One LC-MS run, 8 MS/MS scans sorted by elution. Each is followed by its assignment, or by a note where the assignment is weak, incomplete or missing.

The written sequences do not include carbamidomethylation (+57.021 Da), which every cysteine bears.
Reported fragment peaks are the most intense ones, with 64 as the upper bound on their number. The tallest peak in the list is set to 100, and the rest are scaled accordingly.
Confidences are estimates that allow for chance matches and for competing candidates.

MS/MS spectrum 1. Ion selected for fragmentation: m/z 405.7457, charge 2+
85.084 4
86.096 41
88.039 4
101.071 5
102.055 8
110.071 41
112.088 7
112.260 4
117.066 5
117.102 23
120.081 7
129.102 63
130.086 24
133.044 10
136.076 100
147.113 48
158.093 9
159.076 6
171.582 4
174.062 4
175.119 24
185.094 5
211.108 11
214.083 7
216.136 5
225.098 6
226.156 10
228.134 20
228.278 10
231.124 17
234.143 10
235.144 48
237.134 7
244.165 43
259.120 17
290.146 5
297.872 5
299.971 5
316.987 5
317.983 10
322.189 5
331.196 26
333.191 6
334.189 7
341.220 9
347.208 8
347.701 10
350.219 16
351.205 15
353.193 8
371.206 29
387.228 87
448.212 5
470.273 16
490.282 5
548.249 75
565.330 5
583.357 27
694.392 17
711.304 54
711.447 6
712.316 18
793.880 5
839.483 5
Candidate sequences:
1. VQIVHSK - 85%
2. anything else - 15%
Formula: C36H63N11O10 | Cleavages seen: 5 of 6 | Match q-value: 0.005 | Source protein: PABS domain-containing protein (A0A8R1WG68) | Organism: Bombyx mori
Fragment annotation:
m/z 86.096: Imm-L/I
m/z 101.071: Imm-Q
m/z 110.071: Imm-H
m/z 129.102: y1-18
m/z 130.086: y1-17
m/z 147.113: y1
m/z 211.108: b2-17
m/z 216.136: y2-18
m/z 228.134: b2
m/z 234.143: y2
m/z 341.220: b3
m/z 347.208: y6-18^2
m/z 347.701: y6-17^2
m/z 350.219: internal-IVH
m/z 353.193: y3-18
m/z 371.206: y3
m/z 470.273: y4
m/z 583.357: y5
m/z 694.392: y6-17

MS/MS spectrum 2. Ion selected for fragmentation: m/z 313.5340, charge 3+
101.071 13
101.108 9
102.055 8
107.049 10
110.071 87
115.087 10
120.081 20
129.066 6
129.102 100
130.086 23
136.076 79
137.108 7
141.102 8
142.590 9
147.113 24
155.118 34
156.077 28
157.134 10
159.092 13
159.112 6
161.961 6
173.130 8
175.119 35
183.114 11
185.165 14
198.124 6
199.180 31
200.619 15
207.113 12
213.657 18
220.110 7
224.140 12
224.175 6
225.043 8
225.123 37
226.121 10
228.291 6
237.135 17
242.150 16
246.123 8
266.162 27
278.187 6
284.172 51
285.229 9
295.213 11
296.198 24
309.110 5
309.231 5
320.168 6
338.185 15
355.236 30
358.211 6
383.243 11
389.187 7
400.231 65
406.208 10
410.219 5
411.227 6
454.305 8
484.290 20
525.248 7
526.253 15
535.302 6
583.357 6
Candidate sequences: unassigned

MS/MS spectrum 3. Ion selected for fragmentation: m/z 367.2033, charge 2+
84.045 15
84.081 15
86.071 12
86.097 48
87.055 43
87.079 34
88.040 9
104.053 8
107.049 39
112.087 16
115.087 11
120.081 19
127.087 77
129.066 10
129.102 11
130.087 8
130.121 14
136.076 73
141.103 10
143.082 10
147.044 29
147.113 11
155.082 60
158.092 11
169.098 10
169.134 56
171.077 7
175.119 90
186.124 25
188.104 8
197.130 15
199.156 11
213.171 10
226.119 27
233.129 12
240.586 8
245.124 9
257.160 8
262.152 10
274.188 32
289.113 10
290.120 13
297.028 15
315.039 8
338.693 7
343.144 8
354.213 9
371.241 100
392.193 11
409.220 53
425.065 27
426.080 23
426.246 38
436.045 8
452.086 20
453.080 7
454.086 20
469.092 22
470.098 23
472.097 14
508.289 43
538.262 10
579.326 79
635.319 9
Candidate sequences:
1. GPAVFSR - 95%
Formula: C33H52N10O9 | Cleavages seen: 6 of 6 | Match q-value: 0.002
Fragment annotation:
m/z 112.087: Imm-R-17
m/z 120.081: Imm-F
m/z 127.087: a2
m/z 155.082: b2
m/z 158.092: y1-17
m/z 175.119: y1
m/z 226.119: b3
m/z 245.124: y2-17
m/z 262.152: y2
m/z 338.693: y6^2
m/z 392.193: y3-17
m/z 409.220: y3
m/z 508.289: y4
m/z 579.326: y5

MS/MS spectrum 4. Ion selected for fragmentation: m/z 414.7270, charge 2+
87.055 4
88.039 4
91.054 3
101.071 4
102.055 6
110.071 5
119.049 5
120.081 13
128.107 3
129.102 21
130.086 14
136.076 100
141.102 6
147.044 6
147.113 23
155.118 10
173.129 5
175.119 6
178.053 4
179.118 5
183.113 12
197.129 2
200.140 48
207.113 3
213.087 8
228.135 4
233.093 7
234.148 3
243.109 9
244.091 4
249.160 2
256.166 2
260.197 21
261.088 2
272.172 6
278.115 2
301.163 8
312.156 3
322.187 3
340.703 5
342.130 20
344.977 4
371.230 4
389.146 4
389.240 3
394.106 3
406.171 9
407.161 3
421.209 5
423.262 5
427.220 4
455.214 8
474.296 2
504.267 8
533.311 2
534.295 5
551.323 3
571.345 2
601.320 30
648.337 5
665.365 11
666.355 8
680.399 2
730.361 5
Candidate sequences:
1. NLPDELK - 85%
2. anything else - 15%
Formula: C36H61N9O13 | Cleavages seen: 5 of 6 | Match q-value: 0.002
Fragment annotation:
m/z 87.055: a1
m/z 88.039: Imm-D
m/z 102.055: Imm-E
m/z 129.102: y1-18
m/z 130.086: y1-17
m/z 147.113: y1
m/z 200.140: a2
m/z 228.135: b2
m/z 260.197: y2
m/z 301.163: y5^2
m/z 342.130: internal-PDE
m/z 371.230: y3-18
m/z 389.240: y3
m/z 455.214: internal-LPDE
m/z 504.267: y4
m/z 601.320: y5

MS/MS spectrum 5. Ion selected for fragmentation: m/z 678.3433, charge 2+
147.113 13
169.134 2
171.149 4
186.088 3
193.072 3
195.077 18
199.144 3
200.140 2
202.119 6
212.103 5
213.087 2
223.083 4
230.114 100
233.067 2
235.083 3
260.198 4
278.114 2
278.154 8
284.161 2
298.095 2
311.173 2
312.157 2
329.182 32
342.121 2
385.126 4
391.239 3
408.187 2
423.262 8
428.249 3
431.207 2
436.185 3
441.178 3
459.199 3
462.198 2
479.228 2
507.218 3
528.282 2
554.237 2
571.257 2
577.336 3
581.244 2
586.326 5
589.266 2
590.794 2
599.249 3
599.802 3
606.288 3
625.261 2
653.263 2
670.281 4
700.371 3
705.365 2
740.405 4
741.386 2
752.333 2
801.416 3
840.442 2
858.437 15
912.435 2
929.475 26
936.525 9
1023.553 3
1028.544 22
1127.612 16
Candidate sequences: unassigned

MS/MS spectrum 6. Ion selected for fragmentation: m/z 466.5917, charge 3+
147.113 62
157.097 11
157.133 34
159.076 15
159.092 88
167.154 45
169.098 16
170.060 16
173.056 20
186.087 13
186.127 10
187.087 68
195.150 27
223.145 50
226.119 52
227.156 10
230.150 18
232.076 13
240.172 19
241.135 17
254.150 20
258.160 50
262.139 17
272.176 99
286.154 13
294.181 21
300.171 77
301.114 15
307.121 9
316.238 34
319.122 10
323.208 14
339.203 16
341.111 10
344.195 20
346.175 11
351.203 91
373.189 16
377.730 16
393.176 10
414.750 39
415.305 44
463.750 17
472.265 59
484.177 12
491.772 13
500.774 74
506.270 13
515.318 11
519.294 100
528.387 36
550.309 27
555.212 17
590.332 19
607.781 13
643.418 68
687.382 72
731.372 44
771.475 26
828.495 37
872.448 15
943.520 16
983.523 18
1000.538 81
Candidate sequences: unknown

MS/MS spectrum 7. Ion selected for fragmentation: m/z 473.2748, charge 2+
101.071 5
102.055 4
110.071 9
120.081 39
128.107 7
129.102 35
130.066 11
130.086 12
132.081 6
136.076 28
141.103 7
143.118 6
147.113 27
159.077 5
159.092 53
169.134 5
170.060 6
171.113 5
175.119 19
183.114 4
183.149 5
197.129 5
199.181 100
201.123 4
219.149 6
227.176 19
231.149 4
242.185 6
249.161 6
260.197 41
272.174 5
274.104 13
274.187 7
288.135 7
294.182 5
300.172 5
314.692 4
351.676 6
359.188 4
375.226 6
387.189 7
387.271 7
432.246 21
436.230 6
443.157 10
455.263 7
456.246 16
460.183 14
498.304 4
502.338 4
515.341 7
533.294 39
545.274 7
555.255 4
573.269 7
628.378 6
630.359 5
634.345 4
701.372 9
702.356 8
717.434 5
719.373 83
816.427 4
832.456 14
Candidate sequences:
1. LLWTGDLK - 99%
Formula: C45H72N10O12 | Cleavages seen: 7 of 7 | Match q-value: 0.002 | Source protein: UDP-galactose 4-epimerase (692916, Q2F5U7) | Organism: Bombyx mori
Fragment annotation:
m/z 129.102: y1-18
m/z 130.086: y1-17
m/z 147.113: y1
m/z 159.077: internal-TG
m/z 159.092: Imm-W
m/z 199.181: a2
m/z 227.176: b2
m/z 242.185: y2-18
m/z 260.197: y2
m/z 272.174: internal-LW-28
m/z 274.104: internal-TGD
m/z 288.135: internal-WT
m/z 300.172: internal-LW
m/z 351.676: y6-17^2
m/z 375.226: y3
m/z 387.189: internal-TGDL
m/z 432.246: y4
m/z 460.183: internal-WTGD
m/z 533.294: y5
m/z 719.373: y6
m/z 832.456: y7

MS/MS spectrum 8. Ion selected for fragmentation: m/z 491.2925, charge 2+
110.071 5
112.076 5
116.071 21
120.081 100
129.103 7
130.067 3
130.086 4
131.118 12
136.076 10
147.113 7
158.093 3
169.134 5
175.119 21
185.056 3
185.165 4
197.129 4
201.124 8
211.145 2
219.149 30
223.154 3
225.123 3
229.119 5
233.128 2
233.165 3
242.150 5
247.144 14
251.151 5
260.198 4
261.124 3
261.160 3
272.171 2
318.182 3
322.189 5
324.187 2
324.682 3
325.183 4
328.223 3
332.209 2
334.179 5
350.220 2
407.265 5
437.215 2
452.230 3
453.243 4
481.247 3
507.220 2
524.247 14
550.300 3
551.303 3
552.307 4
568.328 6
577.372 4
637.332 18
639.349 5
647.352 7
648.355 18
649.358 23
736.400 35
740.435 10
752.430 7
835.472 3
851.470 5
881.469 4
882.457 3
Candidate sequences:
1. LQYGLFLK - 75%
2. anything else - 25%
Fragment annotation:
m/z 120.081: Imm-F
m/z 129.103: y1-18
m/z 130.086: y1-17
m/z 136.076: Imm-Y
m/z 147.113: y1
m/z 225.123: b2-17
m/z 242.150: b2
m/z 260.198: y2
m/z 318.182: internal-GLF
m/z 334.179: internal-YGL
m/z 407.265: y3
m/z 481.247: internal-YGLF
m/z 577.372: y5
m/z 740.435: y6
m/z 835.472: b7
m/z 851.470: y7-17

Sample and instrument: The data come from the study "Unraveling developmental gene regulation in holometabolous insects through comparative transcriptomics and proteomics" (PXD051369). Organism of origin: Bombyx mori. Proteolysis: trypsin. Mass spectrometer Orbitrap Exploris 480, fragmentation HCD.